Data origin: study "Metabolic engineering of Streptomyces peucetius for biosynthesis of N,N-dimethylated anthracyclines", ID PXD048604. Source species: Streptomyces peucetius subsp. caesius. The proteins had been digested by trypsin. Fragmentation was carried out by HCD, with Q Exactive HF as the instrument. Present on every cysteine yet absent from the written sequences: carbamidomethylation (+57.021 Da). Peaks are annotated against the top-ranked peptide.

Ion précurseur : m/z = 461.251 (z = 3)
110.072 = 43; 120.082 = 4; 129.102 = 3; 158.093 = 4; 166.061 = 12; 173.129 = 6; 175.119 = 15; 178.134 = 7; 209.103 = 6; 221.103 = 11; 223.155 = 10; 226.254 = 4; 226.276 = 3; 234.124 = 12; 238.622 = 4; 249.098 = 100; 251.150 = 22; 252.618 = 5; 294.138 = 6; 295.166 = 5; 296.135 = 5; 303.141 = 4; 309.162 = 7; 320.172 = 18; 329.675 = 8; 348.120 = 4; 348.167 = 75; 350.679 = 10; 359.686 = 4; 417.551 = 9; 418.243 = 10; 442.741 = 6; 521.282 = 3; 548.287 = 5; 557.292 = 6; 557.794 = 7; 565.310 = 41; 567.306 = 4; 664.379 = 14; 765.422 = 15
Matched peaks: immonium H at 110.072, y5 at 565.310, b2 at 251.150, y7 at 765.422, y1 at 175.119, y6 at 664.379, y4 at 418.243, a2 at 223.155, b7-18^2 at 350.679, b6^2 at 309.162, y11-18^2 13C at 557.794, y8-18^2 at 442.741, HA internal at 209.103, y11-18^2 at 557.292, y5-17 at 548.287, TGH internal at 296.135, y1-17 at 158.093, b7^2 at 359.686, immonium F at 120.082
Suggested sequence: LHATGHTVFATAR
Conf.: almost certain, 99%
PTMs: none
Matched intensity: 44%
Backbone bonds with an ion: 6 of 12